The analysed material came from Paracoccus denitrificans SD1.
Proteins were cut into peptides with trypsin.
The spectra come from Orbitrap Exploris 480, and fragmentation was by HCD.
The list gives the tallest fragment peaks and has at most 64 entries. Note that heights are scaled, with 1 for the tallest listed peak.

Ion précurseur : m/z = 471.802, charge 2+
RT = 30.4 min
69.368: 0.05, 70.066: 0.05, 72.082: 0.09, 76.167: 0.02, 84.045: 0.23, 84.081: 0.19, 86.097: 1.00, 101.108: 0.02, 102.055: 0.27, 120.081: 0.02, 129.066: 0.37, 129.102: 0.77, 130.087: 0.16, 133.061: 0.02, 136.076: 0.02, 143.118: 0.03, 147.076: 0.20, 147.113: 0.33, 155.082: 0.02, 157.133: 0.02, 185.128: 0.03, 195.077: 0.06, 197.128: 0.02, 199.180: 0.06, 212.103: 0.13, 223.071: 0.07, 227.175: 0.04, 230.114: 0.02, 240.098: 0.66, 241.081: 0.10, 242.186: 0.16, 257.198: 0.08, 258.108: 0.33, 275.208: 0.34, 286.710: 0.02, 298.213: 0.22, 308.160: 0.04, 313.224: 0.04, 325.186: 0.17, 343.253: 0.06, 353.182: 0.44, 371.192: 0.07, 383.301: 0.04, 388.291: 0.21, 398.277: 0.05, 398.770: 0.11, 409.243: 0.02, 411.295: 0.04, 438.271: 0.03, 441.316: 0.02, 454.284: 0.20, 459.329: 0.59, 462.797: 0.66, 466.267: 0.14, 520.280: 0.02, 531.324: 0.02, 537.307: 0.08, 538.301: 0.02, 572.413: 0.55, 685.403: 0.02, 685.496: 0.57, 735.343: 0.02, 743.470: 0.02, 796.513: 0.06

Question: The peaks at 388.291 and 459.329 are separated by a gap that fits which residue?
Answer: The separation is 71.038, consistent with alanine (A) at residue mass 71.037.

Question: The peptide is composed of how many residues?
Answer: It contains 8 residues.

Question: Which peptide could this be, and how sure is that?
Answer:
- EQLLALKK, probability 0.99

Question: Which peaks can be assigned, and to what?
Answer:
immonium L/I: 86.10
y1-H2O: 129.10
b2-H2O: 240.10
p-H2O++: 462.80
y4: 459.33
y6: 685.50
y5: 572.41
b3-H2O: 353.18
y2: 275.21
y1: 147.11
b2: 258.11
a1: 102.06
immonium E-H2O: 84.05
LLA internal: 298.21
y3: 388.29
immonium K-NH3: 84.08
y1-NH3: 130.09
LK internal: 242.19
b4-H2O: 466.27
y7-NH3++: 398.77
b2-NH3: 241.08
b5-H2O: 537.31
y2-H2O: 257.20
b3: 371.19
y6++: 343.25
LL-CO internal: 199.18
LL internal: 227.18
LLAL internal: 411.30
ALK internal: 313.22
LA internal: 185.13
a2: 230.11
y5++: 286.71
y4-H2O: 441.32
LA-CO internal: 157.13
immonium K: 101.11